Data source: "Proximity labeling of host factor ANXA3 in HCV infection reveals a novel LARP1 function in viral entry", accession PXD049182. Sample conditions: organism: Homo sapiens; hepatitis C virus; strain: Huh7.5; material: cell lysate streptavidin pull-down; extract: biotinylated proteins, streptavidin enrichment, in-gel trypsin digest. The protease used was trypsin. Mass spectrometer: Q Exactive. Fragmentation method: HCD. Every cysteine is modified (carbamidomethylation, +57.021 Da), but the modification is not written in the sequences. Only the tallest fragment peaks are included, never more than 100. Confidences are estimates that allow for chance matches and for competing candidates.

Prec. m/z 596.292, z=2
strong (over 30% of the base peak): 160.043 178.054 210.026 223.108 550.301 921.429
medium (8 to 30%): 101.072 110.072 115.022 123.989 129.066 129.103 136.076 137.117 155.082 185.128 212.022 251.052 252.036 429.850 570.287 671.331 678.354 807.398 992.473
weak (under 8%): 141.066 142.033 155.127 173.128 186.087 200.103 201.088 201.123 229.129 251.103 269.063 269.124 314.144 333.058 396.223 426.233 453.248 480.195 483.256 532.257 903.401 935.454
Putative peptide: GAAGGAEQPGPGGR[+10.0083] [99%]
PTMs: a heavy SILAC label on R14
Elemental formula: C41[13C]6H76N14[15N]4O18
Theoretical neutral mass: 1190.5668 Da
Explained intensity: 25%
Cleavages seen: 10 of 13
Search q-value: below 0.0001
From protein: Ethanolamine-phosphate cytidylyltransferase (PCYT2, Q99447)
Location: 7-20
Peak identities: 185.128 -> y_1 | 396.223 -> y_4 | 453.248 -> y_5 | 550.301 -> y_6 | 678.354 -> y_7 | 807.398 -> y_8 | 935.454 -> y_10 | 992.473 -> y_11 | 532.257 -> y_12²⁺ | 129.066 -> b_2 | 200.103 -> b_3 | 314.144 -> b_5 | 101.072 -> a_2 | 186.087 -> internal-AGG | 269.124 -> internal-GPGG